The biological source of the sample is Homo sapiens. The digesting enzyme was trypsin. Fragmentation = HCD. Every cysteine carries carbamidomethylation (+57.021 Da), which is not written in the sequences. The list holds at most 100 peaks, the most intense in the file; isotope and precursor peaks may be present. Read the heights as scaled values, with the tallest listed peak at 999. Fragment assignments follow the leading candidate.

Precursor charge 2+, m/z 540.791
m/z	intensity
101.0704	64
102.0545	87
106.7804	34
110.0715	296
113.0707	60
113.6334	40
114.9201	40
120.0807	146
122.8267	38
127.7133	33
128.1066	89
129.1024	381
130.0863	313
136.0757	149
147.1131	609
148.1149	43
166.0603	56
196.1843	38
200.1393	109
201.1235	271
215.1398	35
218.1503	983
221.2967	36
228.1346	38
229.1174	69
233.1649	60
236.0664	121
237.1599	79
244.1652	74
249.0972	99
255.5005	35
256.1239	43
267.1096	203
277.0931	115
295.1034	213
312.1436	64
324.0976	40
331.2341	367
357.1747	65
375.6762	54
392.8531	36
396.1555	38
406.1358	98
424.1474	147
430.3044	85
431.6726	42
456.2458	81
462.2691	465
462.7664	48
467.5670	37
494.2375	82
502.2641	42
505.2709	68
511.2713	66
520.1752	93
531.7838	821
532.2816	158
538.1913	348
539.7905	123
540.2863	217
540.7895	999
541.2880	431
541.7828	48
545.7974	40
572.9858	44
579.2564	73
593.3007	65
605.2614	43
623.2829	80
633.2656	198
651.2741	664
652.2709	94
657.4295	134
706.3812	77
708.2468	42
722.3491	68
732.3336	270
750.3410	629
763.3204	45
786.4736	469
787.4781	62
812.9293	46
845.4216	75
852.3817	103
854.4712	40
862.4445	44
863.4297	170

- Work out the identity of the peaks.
  precursor++ = 540.7895 | y2 = 218.1503 | precursor-H2O++ = 531.7838 | b5 = 651.2741 | b6 = 750.3410 | y1 = 147.1131 | y7 = 786.4736 | y8++ = 462.2691 | precursor++ iso1 = 541.2880 | y1-H2O = 129.1024 | y3 = 331.2341 | b4 = 538.1913 | y1-NH3 = 130.0863 | immonium H = 110.0715 | y2-NH3 = 201.1235 | b6-H2O = 732.3336 | b2 = 295.1034 | a2 = 267.1096 | b5-H2O = 633.2656 | b7 = 863.4297 | precursor-H2O++ iso1 = 532.2816 | b3 = 424.1474 | y6 = 657.4295 | b2-H2O = 277.0931 | y2-H2O = 200.1393 | b3-H2O = 406.1358 | b4-H2O = 520.1752 | immonium E = 102.0545 | y4 = 430.3044 | internal HENI = 494.2375 | internal ENIV = 456.2458 | a5 = 623.2829 | b7-H2O = 845.4216 | a6 = 722.3491 | internal ENI = 357.1747 | y7 iso1 = 787.4781 | b6++ = 375.6762 | y8++ iso1 = 462.7664 | y1 iso1 = 148.1149 | a3 = 396.1555 | internal NI = 228.1346

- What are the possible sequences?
  [Acetyl]-DHENIVIAK, probability 0.99

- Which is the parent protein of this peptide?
  Protein disulfide-isomerase (P4HB, P07237), residues 416 to 424.

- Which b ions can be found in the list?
  b2, b3, b4, b5, b6 and b7.

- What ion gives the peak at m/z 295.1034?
  The peak at m/z 295.1034 belongs to b2, i.e. the first 2 residues (DH), charge 1+.

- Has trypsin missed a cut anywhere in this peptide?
  Zero missed sites.